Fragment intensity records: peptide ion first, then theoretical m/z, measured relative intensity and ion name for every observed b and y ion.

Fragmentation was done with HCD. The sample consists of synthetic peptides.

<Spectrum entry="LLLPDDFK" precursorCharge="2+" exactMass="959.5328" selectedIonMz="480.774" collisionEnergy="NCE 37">
<mass_to_charge>147.113 227.175 294.181 311.148 409.208 524.235 621.288 734.372 847.456</mass_to_charge>
<ab>20.0 92.0 74.0 11.0 33.0 18.0 100.0 28.0 3.0</ab>
<label>"y1" "b2" "y2" "y5²⁺" "y3" "y4" "y5" "y6" "y7"</label>
</Spectrum>

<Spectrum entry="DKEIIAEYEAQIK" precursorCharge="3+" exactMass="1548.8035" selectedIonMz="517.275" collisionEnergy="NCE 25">
<mass_to_charge>147.113 244.129 260.197 294.671 300.174 335.692 373.172 376.203 388.255 400.213 440.724 459.293 476.243 481.745 486.256 532.785 588.335 589.327 599.340 670.377 751.398 799.420 880.441 951.478 962.483 1091.526 1290.621</mass_to_charge>
<ab>15.0 5.0 13.0 2.0 5.0 7.0 7.0 46.0 9.0 5.0 2.0 67.0 7.0 1.0 64.0 1.0 86.0 21.0 59.0 44.0 100.0 47.0 31.0 19.0 6.0 2.0 2.0</ab>
<label>"y1" "b2" "y2" "y5²⁺" "b5²⁺" "b6²⁺" "b3" "y6²⁺" "y3" "b7²⁺" "y7²⁺" "y4" "y8²⁺" "b8²⁺" "b4" "y9²⁺" "y5" "y10²⁺" "b5" "b6" "y6" "b7" "y7" "y8" "b8" "b9" "b11"</label>
</Spectrum>

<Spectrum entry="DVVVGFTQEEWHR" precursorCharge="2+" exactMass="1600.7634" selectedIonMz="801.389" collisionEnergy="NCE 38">
<mass_to_charge>175.119 215.103 312.178 314.171 413.239 470.261 493.228 498.257 595.273 627.300 756.342 884.401 985.449 1132.517 1189.538 1288.607 1387.675</mass_to_charge>
<ab>31.0 100.0 12.0 35.0 1.0 2.0 3.0 20.0 2.0 16.0 12.0 11.0 22.0 11.0 46.0 21.0 4.0</ab>
<label>"y1" "b2" "y2" "b3" "b4" "b5" "y7²⁺" "y3" "y9²⁺" "y4" "y5" "y6" "y7" "y8" "y9" "y10" "y11"</label>
</Spectrum>

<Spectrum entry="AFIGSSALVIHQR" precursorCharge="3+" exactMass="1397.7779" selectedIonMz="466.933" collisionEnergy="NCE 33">
<mass_to_charge>175.119 219.113 220.622 277.164 303.178 326.698 332.197 383.240 389.218 418.759 440.236 462.275 505.791 534.301 553.320 590.844 652.389 765.473 836.510 923.542 1010.574 1067.596</mass_to_charge>
<ab>16.0 67.0 5.0 5.0 23.0 8.0 3.0 16.0 2.0 12.0 64.0 17.0 14.0 47.0 100.0 14.0 95.0 52.0 21.0 13.0 7.0 16.0</ab>
<label>"y1" "b2" "y3²⁺" "y4²⁺" "y2" "y5²⁺" "b3" "y6²⁺" "b4" "y7²⁺" "y3" "y8²⁺" "y9²⁺" "y10²⁺" "y4" "y11²⁺" "y5" "y6" "y7" "y8" "y9" "y10"</label>
</Spectrum>

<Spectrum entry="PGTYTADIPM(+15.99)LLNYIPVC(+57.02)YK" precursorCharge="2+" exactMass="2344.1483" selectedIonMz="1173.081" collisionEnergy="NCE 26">
<mass_to_charge>256.129 310.176 419.193 470.207 520.240 569.275 591.277 666.328 706.304 763.891 779.412 819.388 942.475 1056.518 1063.476 1169.602 1176.561 1282.686 1289.645 1403.688 1526.775 1566.751 1639.859 1679.835 1754.886 1825.923</mass_to_charge>
<ab>4.1 3.1 7.2 14.4 6.2 2.1 8.2 100.0 44.3 2.1 10.3 35.1 6.2 11.3 2.1 5.2 4.1 3.1 4.1 2.1 61.9 5.2 7.2 11.3 4.1 3.1</ab>
<label>"b3" "y2" "b4" "y3" "b5" "y4" "b6" "y5" "b7" "y12²⁺" "y6" "b8" "y7" "y8" "b10" "y9" "b11" "y10" "b12" "b13" "y12" "b14" "y13" "b15" "y14" "y15"</label>
</Spectrum>

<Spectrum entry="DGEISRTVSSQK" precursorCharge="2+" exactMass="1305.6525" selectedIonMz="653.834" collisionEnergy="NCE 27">
<mass_to_charge>147.113 173.056 275.171 302.098 362.203 415.182 446.746 449.235 503.288 516.751 548.304 567.809 596.320 649.352 658.315 759.363 805.453 858.432 892.485 945.464 1005.569 1032.496 1160.554</mass_to_charge>
<ab>20.0 3.0 4.0 19.0 9.0 4.0 2.0 15.0 11.0 2.0 2.0 3.0 100.0 4.0 4.0 5.0 2.0 20.0 10.0 13.0 4.0 15.0 26.0</ab>
<label>"y1" "b2" "y2" "b3" "y3" "b4" "y8²⁺" "y4" "y9²⁺" "b10²⁺" "y5" "y10²⁺" "y11²⁺" "y6" "b6" "b7" "y7" "b8" "y8" "b9" "y9" "b10" "b11"</label>
</Spectrum>

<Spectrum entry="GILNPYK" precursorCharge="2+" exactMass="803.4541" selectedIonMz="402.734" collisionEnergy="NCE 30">
<mass_to_charge>147.113 171.113 284.197 310.176 407.229 521.272 634.356</mass_to_charge>
<ab>13.0 24.0 3.0 14.0 100.0 27.0 74.0</ab>
<label>"y1" "b2" "b3" "y2" "y3" "y4" "y5"</label>
</Spectrum>

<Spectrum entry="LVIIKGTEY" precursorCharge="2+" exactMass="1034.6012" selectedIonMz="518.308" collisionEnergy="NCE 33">
<mass_to_charge>182.081 213.160 311.124 326.244 412.232 439.328 469.193 597.288 710.372 823.456 854.535 922.524</mass_to_charge>
<ab>29.0 70.0 3.0 13.0 2.0 2.0 2.0 91.0 53.0 100.0 2.0 14.0</ab>
<label>"y1" "b2" "y2" "b3" "y7²⁺" "b4" "y4" "y5" "y6" "y7" "b8" "y8"</label>
</Spectrum>

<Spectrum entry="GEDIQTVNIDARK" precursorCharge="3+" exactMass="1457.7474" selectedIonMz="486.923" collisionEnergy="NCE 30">
<mass_to_charge>147.113 187.071 302.098 303.214 358.706 374.251 408.240 415.182 458.764 489.278 522.793 579.336 602.362 636.849 716.405 815.473 916.521 1044.580</mass_to_charge>
<ab>3.0 76.0 60.0 2.0 16.0 43.0 11.0 4.0 36.0 43.0 56.0 24.0 25.0 91.0 100.0 52.0 72.0 19.0</ab>
<label>"y1" "b2" "b3" "y2" "y6²⁺" "y3" "y7²⁺" "b4" "y8²⁺" "y4" "y9²⁺" "y10²⁺" "y5" "y11²⁺" "y6" "y7" "y8" "y9"</label>
</Spectrum>

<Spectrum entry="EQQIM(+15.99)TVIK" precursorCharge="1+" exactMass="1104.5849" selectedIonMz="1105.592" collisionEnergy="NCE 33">
<mass_to_charge>147.113 258.108 260.197 359.265 386.167 460.313 499.251 607.348 646.286 720.432 747.334</mass_to_charge>
<ab>11.4 32.9 25.7 15.7 100.0 54.3 44.3 31.4 14.3 24.3 18.6</ab>
<label>"y1" "b2" "y2" "y3" "b3" "y4" "b4" "y5" "b5" "y6" "b6"</label>
</Spectrum>

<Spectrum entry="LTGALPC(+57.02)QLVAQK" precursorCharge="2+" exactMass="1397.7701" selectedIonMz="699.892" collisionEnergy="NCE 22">
<mass_to_charge>147.113 215.139 272.160 275.171 343.198 346.208 445.277 456.282 472.255 528.797 553.334 592.826 643.350 846.450 943.503 954.508 1053.576 1056.587 1124.613 1127.624 1184.646</mass_to_charge>
<ab>5.0 5.0 2.0 3.0 29.0 9.0 3.0 39.0 13.0 5.0 1.0 8.0 8.0 3.0 100.0 2.0 4.0 11.0 2.0 1.0 7.0</ab>
<label>"y1" "b2" "b3" "y2" "b4" "y3" "y4" "b5" "y8²⁺" "y9²⁺" "b6" "y11²⁺" "y12²⁺" "y7" "y8" "b9" "b10" "y9" "b11" "y10" "y11"</label>
</Spectrum>

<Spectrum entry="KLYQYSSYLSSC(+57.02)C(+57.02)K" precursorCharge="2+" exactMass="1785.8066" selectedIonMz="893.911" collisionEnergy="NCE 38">
<mass_to_charge>147.113 242.186 307.143 405.250 467.174 533.308 554.206 641.238 696.372 754.322 783.404 870.436 917.386 1004.418 1033.499 1091.450 1146.583 1254.513 1382.572 1545.635 1658.719</mass_to_charge>
<ab>14.7 14.7 82.3 13.2 70.6 5.9 79.4 100.0 2.9 50.0 2.9 8.8 22.1 25.0 10.3 39.7 2.9 29.4 4.4 8.8 2.9</ab>
<label>"y1" "b2" "y2" "b3" "y3" "b4" "y4" "y5" "b5" "y6" "b6" "b7" "y7" "y8" "b8" "y9" "b9" "y10" "y11" "y12" "y13"</label>
</Spectrum>